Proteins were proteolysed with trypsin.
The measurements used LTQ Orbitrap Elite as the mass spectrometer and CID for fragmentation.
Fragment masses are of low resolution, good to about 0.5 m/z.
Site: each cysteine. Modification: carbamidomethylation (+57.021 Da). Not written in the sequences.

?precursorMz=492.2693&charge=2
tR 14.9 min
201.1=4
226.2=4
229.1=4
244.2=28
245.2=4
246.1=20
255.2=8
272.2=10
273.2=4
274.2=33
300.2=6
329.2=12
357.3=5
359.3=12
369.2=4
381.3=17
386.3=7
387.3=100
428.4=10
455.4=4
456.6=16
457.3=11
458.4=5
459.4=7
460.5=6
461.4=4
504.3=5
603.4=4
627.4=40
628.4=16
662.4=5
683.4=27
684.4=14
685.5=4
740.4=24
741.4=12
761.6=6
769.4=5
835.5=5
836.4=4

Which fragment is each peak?
381.3 y3 +HPK, 627.4 y5 +FV, 428.4 y7(2+) +DL, 357.3 b4, 504.3 b5 +F, 603.4 b6 +V, 329.2 a4, 244.2 b3 or y2, 740.4 b7 or y6, 628.4 y5 iso1

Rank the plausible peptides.
AGDLFVHPK
Chance of being right: 0.99

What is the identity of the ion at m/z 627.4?
The peak at m/z 627.4 is y5: the last 5 residues (FVHPK), charge 1+.

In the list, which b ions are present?
b4, b5 and b6.